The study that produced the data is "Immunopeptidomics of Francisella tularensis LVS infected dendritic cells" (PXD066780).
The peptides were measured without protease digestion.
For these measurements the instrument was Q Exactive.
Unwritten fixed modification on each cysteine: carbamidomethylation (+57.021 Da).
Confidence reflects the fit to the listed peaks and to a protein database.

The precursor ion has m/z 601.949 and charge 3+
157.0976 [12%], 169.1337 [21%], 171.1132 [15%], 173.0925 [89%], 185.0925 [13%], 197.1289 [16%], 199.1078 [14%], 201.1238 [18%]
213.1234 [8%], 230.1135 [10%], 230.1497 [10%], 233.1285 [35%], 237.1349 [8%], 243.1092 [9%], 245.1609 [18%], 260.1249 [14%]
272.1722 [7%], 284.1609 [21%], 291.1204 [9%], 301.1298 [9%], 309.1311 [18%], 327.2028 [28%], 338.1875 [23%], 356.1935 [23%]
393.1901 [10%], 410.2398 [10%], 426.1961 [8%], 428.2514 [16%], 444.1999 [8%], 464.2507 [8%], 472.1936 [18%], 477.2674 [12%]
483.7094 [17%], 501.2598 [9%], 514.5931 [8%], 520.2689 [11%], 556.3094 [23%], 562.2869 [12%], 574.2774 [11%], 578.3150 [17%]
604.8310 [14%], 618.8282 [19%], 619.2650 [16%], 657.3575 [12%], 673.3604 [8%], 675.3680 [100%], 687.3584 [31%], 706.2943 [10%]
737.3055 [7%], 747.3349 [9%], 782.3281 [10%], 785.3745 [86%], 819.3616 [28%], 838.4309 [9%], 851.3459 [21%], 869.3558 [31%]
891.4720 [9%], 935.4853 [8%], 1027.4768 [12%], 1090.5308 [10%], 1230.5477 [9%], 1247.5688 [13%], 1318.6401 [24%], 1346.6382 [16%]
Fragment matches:
477.2674 y4
578.3150 y5
675.3680 y6
338.1875 y6++
838.4309 y7
935.4853 y8
309.1311 b3
472.1936 b4
619.2650 b5
782.3281 b6
869.3558 b7
483.7094 b8++
230.1135 y2-H2O
657.3575 y6-H2O
291.1204 b3-H2O
301.1298 b5-H2O++
851.3459 b7-H2O
444.1999 a4
327.2028 int. PTK
428.2514 int. PTKT
556.3094 int. PTKTQ
Putative peptide: GNHYFYSPYPTKTQT [0.99]
Theoretical neutral mass: 1802.8264 Da | Share of listed intensity explained: 36% | Bond coverage: 9 of 14 | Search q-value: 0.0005 | Protein's organism: Mus musculus | Order not fixed by the main ion series: G1-H3, K12-T15